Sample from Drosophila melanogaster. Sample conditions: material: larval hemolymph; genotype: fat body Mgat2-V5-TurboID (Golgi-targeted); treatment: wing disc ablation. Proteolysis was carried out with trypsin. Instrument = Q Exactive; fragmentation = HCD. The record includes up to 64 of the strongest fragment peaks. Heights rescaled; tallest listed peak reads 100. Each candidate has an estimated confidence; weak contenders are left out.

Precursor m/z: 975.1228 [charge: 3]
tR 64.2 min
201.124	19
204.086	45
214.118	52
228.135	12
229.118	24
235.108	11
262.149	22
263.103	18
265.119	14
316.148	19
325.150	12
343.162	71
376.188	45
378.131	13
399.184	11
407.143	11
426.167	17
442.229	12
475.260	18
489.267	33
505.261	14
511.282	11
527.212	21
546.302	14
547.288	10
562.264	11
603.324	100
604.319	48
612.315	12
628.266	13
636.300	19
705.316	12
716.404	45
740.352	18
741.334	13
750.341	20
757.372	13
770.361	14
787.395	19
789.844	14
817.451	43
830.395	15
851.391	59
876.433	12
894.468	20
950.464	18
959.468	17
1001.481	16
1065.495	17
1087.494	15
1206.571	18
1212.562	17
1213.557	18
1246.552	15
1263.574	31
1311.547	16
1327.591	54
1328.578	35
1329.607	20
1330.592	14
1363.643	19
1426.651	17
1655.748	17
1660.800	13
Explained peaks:
376.188: y3 +NDK
489.267: y4 +L
636.300: y5 +M[+15.9949]
750.341: y6 +N
851.391: y7 +T
950.464: y8 +V
1065.495: y9 +D
1212.562: y10 +F
1327.591: y11 +D
1426.651: y12 +V
770.361: y13++ +L
214.118: b2 +NV
343.162: b3 +E
442.229: b4 +V
757.372: b7 +SDL
959.468: b9 +TT
787.395: y7-CH4SO
705.316: y12-NH3++
325.150: b3-H2O
740.352: b7-NH3
316.148: internal EVS
378.131: internal DFD
426.167: internal YFD
527.212: internal TYFD
1213.557: y10 M+1
Potential peptides:
  NVEVSDLTTYFDLVDFDVTNM[+15.9949]LNDK [99%]
Mods: oxidation on M21
Formula: C128H195N29O47S
Theoretical neutral mass: 2922.3481 Da
Share of listed intensity explained: 43%
Bonds covered: 16 of 24
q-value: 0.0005